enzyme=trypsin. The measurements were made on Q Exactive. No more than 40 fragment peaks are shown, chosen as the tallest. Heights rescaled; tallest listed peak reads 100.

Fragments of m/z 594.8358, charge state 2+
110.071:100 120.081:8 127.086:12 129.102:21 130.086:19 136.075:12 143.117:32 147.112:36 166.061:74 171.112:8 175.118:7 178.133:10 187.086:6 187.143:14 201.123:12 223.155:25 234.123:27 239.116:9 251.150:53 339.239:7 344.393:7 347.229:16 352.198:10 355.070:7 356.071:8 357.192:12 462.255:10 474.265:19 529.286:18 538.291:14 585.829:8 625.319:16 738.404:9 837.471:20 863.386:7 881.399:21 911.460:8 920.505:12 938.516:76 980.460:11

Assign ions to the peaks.
- 147.11: y1 +K
- 347.23: y3 +SL
- 462.26: y4 +D
- 625.32: y5 +Y
- 738.40: y6 +I
- 837.47: y7 +V
- 938.52: y8 +T
- 538.29: y9^2 +H
- 251.15: b2 +IH
- 352.20: b3 +T
- 129.10: y1-H2O
- 130.09: y1-NH3
- 920.51: y8-H2O
- 529.29: y9-H2O^2
- 911.46: b8-H2O
- 223.16: a2
- 585.83: p-H2O^2
- 201.12: internal-TV
- 239.12: internal-HT
- 110.07: immonium H
- 136.08: immonium Y

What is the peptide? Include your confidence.
IHTVIYDSLK (confidence 99%)